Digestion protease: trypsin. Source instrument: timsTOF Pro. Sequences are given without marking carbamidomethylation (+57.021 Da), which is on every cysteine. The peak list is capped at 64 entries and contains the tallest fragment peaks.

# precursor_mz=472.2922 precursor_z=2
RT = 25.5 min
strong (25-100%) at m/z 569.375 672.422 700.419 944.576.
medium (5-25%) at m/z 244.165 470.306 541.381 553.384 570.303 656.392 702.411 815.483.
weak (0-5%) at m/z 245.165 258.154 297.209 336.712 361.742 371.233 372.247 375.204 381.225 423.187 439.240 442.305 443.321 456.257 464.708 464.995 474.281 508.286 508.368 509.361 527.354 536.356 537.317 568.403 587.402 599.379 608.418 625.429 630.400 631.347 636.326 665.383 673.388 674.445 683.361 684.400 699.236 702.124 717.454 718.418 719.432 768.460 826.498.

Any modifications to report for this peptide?
None to report.

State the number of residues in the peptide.
8 amino acid residues.

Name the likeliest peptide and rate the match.
TRIVVMPK
Confidence: 99%

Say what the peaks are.
y2 at 244.17 | b2 at 258.15 | b3 at 371.23 | y3 at 375.20 | b4 at 470.31 | y4 at 474.28 | a5 at 541.38 | b5 at 569.38 | a6 at 672.42 | b6 at 700.42

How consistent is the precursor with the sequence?
The theoretical value, m/z 472.2915, yields a relative error of +1.5 ppm.